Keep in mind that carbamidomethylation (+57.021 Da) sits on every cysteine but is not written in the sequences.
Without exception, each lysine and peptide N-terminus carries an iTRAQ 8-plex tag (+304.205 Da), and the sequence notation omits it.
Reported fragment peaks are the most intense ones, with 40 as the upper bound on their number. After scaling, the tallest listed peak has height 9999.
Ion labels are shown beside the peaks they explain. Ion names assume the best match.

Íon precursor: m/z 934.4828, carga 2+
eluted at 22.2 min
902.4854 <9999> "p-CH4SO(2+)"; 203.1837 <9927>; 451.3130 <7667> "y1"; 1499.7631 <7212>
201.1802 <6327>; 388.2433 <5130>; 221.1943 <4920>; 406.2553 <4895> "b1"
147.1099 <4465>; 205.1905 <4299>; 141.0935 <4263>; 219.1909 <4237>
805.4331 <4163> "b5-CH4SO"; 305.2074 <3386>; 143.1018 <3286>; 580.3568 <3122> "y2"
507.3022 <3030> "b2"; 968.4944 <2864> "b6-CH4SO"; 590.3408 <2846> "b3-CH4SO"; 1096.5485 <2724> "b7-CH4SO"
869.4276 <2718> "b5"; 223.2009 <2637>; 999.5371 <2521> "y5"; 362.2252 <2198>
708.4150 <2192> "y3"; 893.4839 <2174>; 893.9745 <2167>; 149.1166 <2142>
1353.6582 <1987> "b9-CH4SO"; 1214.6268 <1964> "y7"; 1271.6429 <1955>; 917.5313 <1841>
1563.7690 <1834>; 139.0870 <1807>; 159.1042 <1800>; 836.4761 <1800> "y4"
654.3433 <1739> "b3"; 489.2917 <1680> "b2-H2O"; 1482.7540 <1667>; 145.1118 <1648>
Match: TTM(ox)SQYQQEK
Conf.: very high, 99%
PTMs: oxidation on M3
Monoisotopic mass: 1866.9607 Da
Cleavages seen: 8 of 9
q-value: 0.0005
Neutral mass: 1866.951 Da

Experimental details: Sample origin: Sus scrofa domesticus. Proteolysis was carried out with trypsin. Instrument: Orbitrap Fusion, HCD.